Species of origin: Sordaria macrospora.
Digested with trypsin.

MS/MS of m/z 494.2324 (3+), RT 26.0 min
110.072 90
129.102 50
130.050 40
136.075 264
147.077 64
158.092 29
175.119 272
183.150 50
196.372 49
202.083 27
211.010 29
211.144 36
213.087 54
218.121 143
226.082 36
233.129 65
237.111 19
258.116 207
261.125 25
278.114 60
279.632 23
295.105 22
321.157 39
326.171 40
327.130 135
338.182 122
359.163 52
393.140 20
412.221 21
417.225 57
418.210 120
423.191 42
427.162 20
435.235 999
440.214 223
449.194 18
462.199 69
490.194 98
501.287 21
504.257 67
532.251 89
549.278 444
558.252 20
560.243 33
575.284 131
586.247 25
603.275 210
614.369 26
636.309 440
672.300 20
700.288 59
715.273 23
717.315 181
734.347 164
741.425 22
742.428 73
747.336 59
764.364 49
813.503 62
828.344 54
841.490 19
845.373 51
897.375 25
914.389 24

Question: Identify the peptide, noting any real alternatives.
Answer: LPDNYNQSNPYR
Reliability: good, 95%
Next best: none found

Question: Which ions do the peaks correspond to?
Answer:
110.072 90 ?
129.102 50 ?
130.050 40 ?
136.075 264 imm Y
147.077 64 ?
158.092 29 y1-NH3
175.119 272 y1
183.150 50 a2
196.372 49 ?
202.083 27 SN internal
211.010 29 ?
211.144 36 b2
213.087 54 PD internal
218.121 143 y3^2
226.082 36 ?
233.129 65 PY-CO internal
237.111 19 ?
258.116 207 ?
261.125 25 PY internal
278.114 60 NY internal
279.632 23 ?
295.105 22 ?
321.157 39 y2-NH3
326.171 40 b3
327.130 135 PDN internal
338.182 122 y2
359.163 52 ?
393.140 20 DNY internal
412.221 21 a4
417.225 57 y3-H2O
418.210 120 y3-NH3
423.191 42 b4-NH3
427.162 20 ?
435.235 999 y3
440.214 223 b4
449.194 18 ?
462.199 69 SNPY internal
490.194 98 PDNY internal
501.287 21 ?
504.257 67 ?
532.251 89 y4-NH3
549.278 444 y4
558.252 20 ?
560.243 33 ?
575.284 131 a5
586.247 25 b5-NH3
603.275 210 b5
614.369 26 ?
636.309 440 y5
672.300 20 ?
700.288 59 b6-NH3
715.273 23 ?
717.315 181 b6
734.347 164 ?
741.425 22 ?
742.428 73 ?
747.336 59 y6-NH3
764.364 49 y6
813.503 62 ?
828.344 54 b7-NH3
841.490 19 ?
845.373 51 b7
897.375 25 ?
914.389 24 ?

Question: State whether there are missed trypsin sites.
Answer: No missed cleavages.